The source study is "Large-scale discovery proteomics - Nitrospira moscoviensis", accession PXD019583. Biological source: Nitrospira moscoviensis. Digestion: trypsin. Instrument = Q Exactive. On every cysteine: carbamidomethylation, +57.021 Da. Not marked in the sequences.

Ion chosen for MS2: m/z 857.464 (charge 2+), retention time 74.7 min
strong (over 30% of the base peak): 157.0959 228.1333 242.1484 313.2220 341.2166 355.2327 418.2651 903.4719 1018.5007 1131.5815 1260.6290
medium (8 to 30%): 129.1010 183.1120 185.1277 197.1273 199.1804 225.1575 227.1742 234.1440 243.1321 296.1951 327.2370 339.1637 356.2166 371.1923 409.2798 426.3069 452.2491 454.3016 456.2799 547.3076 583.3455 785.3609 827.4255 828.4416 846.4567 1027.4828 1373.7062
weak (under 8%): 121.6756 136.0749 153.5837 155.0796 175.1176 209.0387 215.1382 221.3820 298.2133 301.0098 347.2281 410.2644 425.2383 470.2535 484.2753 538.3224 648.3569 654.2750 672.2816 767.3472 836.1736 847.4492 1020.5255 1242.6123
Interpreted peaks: a2 = 129.1010, int(GP) = 155.0796, b2 = 157.0959, int(AL) = 185.1277, int(LL-CO) = 199.1804, int(LE-CO) = 215.1382, int(LL) = 227.1742, b3 = 228.1333, y2 = 234.1440, int(GAL) = 242.1484, int(LE) = 243.1321, int(ALL) = 298.2133, a4 = 313.2220, b4 = 341.2166, y3 = 347.2281, int(GALL) = 355.2327, int(LLE) = 356.2166, y4 = 418.2651, a5 = 426.3069, y9^2 = 452.2491, b5 = 454.3016, y5 = 547.3076, b6 = 583.3455, y6 = 648.3569, y8-H2O = 828.4416, y8 = 846.4567, y9 = 903.4719, y10 = 1018.5007, y11 = 1131.5815, y12-H2O = 1242.6123, y12 = 1260.6290, y13 = 1373.7062
Ranked matches:
- VGALLELDGPTTEALSK	99%
Modified residues: none | Calculated mass: 1712.9196 Da | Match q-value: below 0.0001 | Protein match: Cyanate hydratase (cynS, A0A0K2GAS4) | Position in protein: 53-69 | Measured neutral mass: 1712.913 Da | Order not fixed by the main ion series: V1-G2, P10-T11, S16-K17